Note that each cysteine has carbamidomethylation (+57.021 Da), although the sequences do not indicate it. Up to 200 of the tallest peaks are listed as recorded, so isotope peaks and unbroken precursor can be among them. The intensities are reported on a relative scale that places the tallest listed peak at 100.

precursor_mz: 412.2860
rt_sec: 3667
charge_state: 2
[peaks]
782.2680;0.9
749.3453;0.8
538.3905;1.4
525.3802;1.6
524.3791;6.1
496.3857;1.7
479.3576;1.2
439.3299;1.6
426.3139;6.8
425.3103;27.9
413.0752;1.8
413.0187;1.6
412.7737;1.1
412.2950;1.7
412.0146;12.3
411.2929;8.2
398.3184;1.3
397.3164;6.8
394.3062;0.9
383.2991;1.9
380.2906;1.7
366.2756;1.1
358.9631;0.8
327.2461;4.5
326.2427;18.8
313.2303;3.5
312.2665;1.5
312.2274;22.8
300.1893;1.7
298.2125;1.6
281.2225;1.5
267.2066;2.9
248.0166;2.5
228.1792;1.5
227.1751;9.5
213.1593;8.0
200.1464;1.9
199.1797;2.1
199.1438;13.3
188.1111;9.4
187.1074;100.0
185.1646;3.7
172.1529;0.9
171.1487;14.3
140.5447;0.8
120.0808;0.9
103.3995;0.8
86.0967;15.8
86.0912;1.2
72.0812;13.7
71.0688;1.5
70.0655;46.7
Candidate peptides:
* VVILVIPA: 0.98
Modifications: none
Matched intensity: 87%
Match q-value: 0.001
Measured neutral mass: 822.557 Da
Order not fixed by the main ion series: P7-A8
Fragment ions:
* 187.1074 = y2
* 300.1893 = y3
* 199.1438 = b2
* 312.2274 = b3
* 425.3103 = b4
* 524.3791 = b5
* 171.1487 = a2
* 397.3164 = a4
* 496.3857 = a5
* 185.1646 = int(VI-28)
* 199.1797 = int(IL-28)
* 213.1593 = int(VI)
* 227.1751 = int(IL)
* 326.2427 = int(VIL)
* 439.3299 = int(ILVI)
* 70.0655 = imm(P)
* 72.0812 = imm(V)
* 86.0967 = imm(L/I)
* 71.0688 = imm(P) 13C
* 172.1529 = a2 13C
* 188.1111 = y2 13C
* 200.1464 = b2 13C
* 228.1792 = int(IL) 13C
* 313.2303 = b3 13C
* 327.2461 = int(VIL) 13C
* 398.3184 = a4 13C
* 426.3139 = b4 13C
* 525.3802 = b5 13C

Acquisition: This sample is of Craspedostauros australis origin. Conditions of this sample: material: frustule (cell wall) extract. The protease used was trypsin. MS instrument: Q Exactive HF.